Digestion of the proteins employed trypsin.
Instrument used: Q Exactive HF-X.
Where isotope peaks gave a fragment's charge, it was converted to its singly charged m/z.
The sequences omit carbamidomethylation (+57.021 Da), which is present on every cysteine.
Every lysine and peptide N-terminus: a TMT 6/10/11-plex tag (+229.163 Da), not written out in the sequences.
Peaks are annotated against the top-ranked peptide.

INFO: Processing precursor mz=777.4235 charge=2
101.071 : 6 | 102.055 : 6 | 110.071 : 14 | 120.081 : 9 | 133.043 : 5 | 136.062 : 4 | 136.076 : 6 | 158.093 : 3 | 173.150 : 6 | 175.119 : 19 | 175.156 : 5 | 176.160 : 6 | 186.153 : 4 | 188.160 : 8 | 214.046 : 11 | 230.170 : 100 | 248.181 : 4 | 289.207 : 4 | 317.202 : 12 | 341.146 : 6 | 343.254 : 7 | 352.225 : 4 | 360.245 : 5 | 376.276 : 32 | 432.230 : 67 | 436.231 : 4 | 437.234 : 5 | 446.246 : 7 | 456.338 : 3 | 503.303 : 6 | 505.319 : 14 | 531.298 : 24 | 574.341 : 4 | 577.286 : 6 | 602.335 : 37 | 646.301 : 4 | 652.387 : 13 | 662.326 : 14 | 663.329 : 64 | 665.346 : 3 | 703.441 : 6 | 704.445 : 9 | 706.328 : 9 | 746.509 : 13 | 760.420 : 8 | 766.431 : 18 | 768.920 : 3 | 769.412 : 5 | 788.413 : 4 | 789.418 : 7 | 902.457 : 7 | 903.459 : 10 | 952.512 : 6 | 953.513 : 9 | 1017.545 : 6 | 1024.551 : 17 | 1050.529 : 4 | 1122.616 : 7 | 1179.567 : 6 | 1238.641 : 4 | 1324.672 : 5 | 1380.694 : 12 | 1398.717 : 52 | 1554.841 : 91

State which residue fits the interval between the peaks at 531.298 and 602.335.
The spacing of 71.037 matches alanine (A), whose residue mass is 71.037.

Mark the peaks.
376.276 [y1 +K]; 505.319 [y2 +E]; 652.387 [y3 +F]; 766.431 [y4 +N]; 952.512 [y5 +W]; 1122.616 [y7 +VA]; 317.202 [b1 +S]; 432.230 [b2 +D]; 531.298 [b3 +V]; 602.335 [b4 +A]; 788.413 [b5 +W]; 902.457 [b6 +N]; 289.207 [a1]; 503.303 [a3]; 574.341 [a4]; 760.420 [a5]; 102.055 [E immonium]; 120.081 [F immonium]; 230.170 [intact tag]

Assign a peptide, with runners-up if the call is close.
{"SDVAWNFEK": 0.99}

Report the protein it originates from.
Glutathione peroxidase 2 (GPX2, P18283), residues 148 to 156.

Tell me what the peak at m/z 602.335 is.
m/z 602.335 = b4; the first 4 residues (SDVA), charge 1+.